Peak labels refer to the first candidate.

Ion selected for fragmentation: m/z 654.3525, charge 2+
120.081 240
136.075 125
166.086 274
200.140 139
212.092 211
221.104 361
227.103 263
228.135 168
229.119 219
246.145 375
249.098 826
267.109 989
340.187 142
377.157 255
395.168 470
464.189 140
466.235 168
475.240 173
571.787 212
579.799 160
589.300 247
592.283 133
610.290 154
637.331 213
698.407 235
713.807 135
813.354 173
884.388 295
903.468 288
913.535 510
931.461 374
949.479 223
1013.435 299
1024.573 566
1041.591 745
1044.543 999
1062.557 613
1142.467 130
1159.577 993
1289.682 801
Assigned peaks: {"246.145": "y2", "698.407": "y6", "913.535": "y8", "1041.591": "y9", "267.109": "b2", "395.168": "b3", "610.290": "b5", "949.479": "b8", "475.240": "b8++", "1062.557": "b9", "228.135": "y2-H2O", "229.119": "y2-NH3", "1024.573": "y9-NH3", "249.098": "b2-H2O", "377.157": "b3-H2O", "464.189": "b4-H2O", "592.283": "b5-H2O", "931.461": "b8-H2O", "466.235": "b8-H2O++", "1044.543": "b9-H2O", "1159.577": "b10-NH3", "579.799": "b10-H2O++", "227.103": "internal PE", "340.187": "internal PEI"}
Candidates, best first: {"EHQSKPEILNL": 0.99}
Modified residues: none; Formula: C57H94N16O19; Theoretical neutral mass: 1306.6881 Da; Mass error: +1.8 ppm; Explained intensity: 70%; Bonds covered: 5 of 10; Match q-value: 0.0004; Protein match: Collagen alpha-3(VI) chain (COL6A3, P12111); Location: 892-902; Measured neutral mass: 1306.690 Da

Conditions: Sampled organism(s): Homo sapiens. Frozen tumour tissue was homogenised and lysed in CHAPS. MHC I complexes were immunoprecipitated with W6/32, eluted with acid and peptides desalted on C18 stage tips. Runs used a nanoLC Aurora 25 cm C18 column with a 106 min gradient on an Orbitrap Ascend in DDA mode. Sample conditions: material: primary tumor tissue (colon); clinical group: colorectal adenocarcinoma; extract: HLA class I peptides (W6/32 immunoprecipitation). No protease step here; the peptides were measured undigested. Mass spectrometer used: Orbitrap Ascend.